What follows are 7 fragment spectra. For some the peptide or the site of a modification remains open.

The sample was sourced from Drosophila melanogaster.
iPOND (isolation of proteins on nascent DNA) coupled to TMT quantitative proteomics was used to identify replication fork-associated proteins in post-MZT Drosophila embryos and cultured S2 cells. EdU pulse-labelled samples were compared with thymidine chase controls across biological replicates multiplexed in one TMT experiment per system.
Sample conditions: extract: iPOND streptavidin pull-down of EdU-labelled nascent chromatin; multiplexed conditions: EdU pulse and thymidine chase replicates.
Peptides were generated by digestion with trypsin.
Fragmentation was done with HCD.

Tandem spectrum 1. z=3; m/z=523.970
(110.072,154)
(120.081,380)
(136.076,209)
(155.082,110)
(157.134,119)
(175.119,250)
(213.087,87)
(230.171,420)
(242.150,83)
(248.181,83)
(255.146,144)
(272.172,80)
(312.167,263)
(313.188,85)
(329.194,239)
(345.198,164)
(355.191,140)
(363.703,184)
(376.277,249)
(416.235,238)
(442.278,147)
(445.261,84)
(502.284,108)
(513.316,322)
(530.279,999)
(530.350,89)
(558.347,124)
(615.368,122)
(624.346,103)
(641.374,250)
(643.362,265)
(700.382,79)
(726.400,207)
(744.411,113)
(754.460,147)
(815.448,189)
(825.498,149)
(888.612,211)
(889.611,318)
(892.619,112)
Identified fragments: 175.119 is y1, 272.172 is y2, 329.194 is y3, 442.278 is y4, 513.316 is y5, 641.374 is y6, 754.460 is y7, 825.498 is y8, 345.198 is b1, 416.235 is b2, 530.279 is b3, 643.362 is b4, 744.411 is b5, 815.448 is b6, 255.146 is y2-NH3, 312.167 is y3-NH3, 624.346 is y6-NH3, 726.400 is b5-H2O, 502.284 is a3, 615.368 is a4, 155.082 is int. GP, 242.150 is int. LQ, 313.188 is int. ALQ, 230.171 is tag ion
Best candidate: [+229.1629]-DANLTALQAIGPR picked at isotope +1 (confident)
Chemical formula: C65[13C]4H118N19[15N]O21

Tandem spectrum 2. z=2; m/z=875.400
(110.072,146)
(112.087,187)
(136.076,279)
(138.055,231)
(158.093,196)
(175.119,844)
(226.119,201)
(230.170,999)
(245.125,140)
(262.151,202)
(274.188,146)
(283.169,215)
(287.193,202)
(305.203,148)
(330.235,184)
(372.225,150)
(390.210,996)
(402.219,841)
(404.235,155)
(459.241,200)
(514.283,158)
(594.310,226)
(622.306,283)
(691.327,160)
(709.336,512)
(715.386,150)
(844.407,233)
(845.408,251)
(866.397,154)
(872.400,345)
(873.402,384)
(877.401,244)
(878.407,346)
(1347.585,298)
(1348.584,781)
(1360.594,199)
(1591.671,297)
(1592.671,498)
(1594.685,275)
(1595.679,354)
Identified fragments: 175.119 is y1, 262.151 is y2, 390.210 is y3, 877.401 is y8, 1347.585 is y12, 287.193 is b1, 402.219 is b2, 459.241 is b3, 622.306 is b4, 709.336 is b5, 872.400 is b6, 158.093 is y1-NH3, 245.125 is y2-NH3, 691.327 is b5-H2O, 594.310 is a4, 844.407 is a6, 112.087 is immonium R-NH3, 136.076 is immonium Y, 230.170 is tag ion, 845.408 is a6 isotope, 873.402 is b6 isotope, 878.407 is y8 isotope, 1348.584 is y12 isotope
Best candidate: [+229.1629]-GDGYSYPTSSDQSR picked at isotope +1 (confident)
Chemical formula: C70[13C]4H110N19[15N]O29

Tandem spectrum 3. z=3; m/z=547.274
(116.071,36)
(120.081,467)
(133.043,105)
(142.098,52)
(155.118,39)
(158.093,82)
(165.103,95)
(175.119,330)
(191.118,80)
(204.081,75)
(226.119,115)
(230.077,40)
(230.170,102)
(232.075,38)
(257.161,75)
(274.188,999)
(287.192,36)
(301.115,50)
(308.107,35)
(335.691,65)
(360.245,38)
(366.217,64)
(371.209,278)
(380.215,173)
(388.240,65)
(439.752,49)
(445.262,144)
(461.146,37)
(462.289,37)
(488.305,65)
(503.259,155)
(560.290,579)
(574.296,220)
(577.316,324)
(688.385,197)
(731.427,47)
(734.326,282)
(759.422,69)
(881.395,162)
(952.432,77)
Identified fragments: 175.119 is y1, 274.188 is y2, 503.259 is y5, 574.296 is y6, 734.326 is y7, 881.395 is y8, 952.432 is y9, 688.385 is b5, 759.422 is b6, 380.215 is b6++, 158.093 is y1-NH3, 257.161 is y2-NH3, 335.691 is b5-H2O++, 731.427 is a6, 204.081 is int. C[+57.0215]A-CO, 230.077 is int. GGD, 232.075 is int. C[+57.0215]A, 301.115 is int. AGGD, 308.107 is int. FC[+57.0215], 120.081 is immonium F, 133.043 is immonium C(cam), 230.170 is tag ion
Best candidate: GTGDK[+229.1629]AFC[+57.0215]AGGDVR (confident)
Chemical formula: C65[13C]4H111N20[15N]O23S

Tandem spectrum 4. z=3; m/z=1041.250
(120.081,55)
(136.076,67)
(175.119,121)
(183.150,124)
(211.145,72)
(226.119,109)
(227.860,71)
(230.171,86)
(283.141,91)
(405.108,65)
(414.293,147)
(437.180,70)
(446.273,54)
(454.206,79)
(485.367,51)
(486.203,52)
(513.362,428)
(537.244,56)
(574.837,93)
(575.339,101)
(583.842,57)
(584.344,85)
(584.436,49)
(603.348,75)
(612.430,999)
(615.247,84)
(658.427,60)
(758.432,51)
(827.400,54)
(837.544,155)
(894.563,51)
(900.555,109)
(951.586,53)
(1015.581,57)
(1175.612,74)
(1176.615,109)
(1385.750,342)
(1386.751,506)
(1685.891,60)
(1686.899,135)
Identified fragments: 175.119 is y1, 446.273 is y4, 658.427 is y6, 900.555 is y8, 1015.581 is y9, 1175.612 is y10, 1385.750 is y12, 1685.891 is y16, 414.293 is b2, 513.362 is b3, 612.430 is b4, 837.544 is b6, 894.563 is b7, 951.586 is b8, 485.367 is a3, 584.436 is a4, 183.150 is int. PI-CO, 211.145 is int. PI, 226.119 is int. PQ, 283.141 is int. PQG, 405.108 is int. C[+57.0215]DE, 454.206 is int. PQGGN, 486.203 is int. PIC[+57.0215]D, 615.247 is int. PIC[+57.0215]DE, 230.171 is tag ion, 1176.615 is y10 isotope, 1386.751 is y12 isotope, 1686.899 is y16 isotope
Best candidate: [+229.1629]-LAVVPQGGNTGLVGGSVPIC[+57.0215]DEIVLSLAR picked at isotope +1 (confident)
Chemical formula: C134[13C]4H235N36[15N]O42S

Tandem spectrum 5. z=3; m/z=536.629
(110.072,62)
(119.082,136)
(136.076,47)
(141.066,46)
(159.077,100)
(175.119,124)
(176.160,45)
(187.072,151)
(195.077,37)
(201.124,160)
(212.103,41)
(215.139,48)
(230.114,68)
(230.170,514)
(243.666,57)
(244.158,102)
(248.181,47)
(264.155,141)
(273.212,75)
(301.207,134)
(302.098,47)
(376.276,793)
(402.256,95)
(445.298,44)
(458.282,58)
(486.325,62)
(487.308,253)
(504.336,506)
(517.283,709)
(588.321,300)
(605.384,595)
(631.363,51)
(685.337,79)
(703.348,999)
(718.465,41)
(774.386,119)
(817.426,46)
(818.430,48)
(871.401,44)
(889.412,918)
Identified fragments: 376.276 is y1, 504.336 is y2, 605.384 is y3, 718.465 is y4, 301.207 is b1, 402.256 is b2, 517.283 is b3, 588.321 is b4, 703.348 is b5, 774.386 is b6, 889.412 is b7, 486.325 is y2-H2O, 487.308 is y2-NH3, 244.158 is y2-NH3++, 685.337 is b5-H2O, 871.401 is b7-H2O, 273.212 is a1, 159.077 is int. DA-CO, 187.072 is int. DA, 212.103 is int. TQ-H2O, 215.139 is int. IT, 230.114 is int. TQ, 302.098 is int. DAD, 230.170 is tag ion
Best candidate: [+229.1629]-ATDADADITQK[+229.1629] picked at isotope +1 (confident)
Chemical formula: C62[13C]8H117N15[15N]2O25

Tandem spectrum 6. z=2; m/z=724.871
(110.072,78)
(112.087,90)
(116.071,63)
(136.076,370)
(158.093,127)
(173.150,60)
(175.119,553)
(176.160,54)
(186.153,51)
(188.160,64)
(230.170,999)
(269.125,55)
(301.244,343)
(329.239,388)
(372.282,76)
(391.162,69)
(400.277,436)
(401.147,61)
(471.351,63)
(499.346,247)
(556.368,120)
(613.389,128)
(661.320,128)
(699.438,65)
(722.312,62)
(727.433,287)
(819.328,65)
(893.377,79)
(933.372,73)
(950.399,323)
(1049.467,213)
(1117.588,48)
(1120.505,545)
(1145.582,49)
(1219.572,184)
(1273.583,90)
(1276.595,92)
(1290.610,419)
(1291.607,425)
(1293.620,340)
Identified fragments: 175.119 is y1, 722.312 is y6, 893.377 is y8, 950.399 is y9, 1049.467 is y10, 1120.505 is y11, 329.239 is b1, 400.277 is b2, 499.346 is b3, 556.368 is b4, 613.389 is b5, 727.433 is b6, 1145.582 is b10, 158.093 is y1-NH3, 819.328 is y7-NH3, 933.372 is y9-NH3, 301.244 is a1, 372.282 is a2, 471.351 is a3, 699.438 is a6, 1117.588 is a10, 112.087 is immonium R-NH3, 136.076 is immonium Y, 230.170 is tag ion
Best candidate: [+229.1629]-VAVGGNYD[-18.0106]ASER (possible) or [+229.1629]-VAVGGNYDASE[-18.0106]R (unlikely) or [+229.1629]-VAVGGNYDAS[-18.0106]ER (unlikely)
These differ only in where the modification sits.

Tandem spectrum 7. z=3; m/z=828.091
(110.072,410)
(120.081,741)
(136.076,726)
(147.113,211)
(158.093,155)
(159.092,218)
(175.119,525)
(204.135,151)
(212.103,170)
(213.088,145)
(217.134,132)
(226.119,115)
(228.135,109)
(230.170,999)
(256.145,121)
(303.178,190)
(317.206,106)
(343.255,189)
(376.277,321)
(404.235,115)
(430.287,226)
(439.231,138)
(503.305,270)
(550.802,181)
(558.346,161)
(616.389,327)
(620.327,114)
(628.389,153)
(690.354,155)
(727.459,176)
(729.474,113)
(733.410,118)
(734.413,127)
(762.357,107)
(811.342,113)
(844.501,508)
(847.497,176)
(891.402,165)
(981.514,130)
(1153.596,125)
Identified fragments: 175.119 is y1, 439.231 is y3, 811.342 is y6, 343.255 is b1, 430.287 is b2, 628.389 is b4, 727.459 is b5, 158.093 is y1-NH3, 136.076 is immonium Y, 159.092 is immonium W, 230.170 is tag ion
Best candidate: [+229.1629]-LSPTVTNTITVQWC[+57.0215]PDYTR picked at isotope +1 (possible) or [+229.1629]-LSPTVTN[+0.9840]TITVQWC[+57.0215]PDYTR (unlikely)
The 1 Da shift has two readings: isotope or deamidation.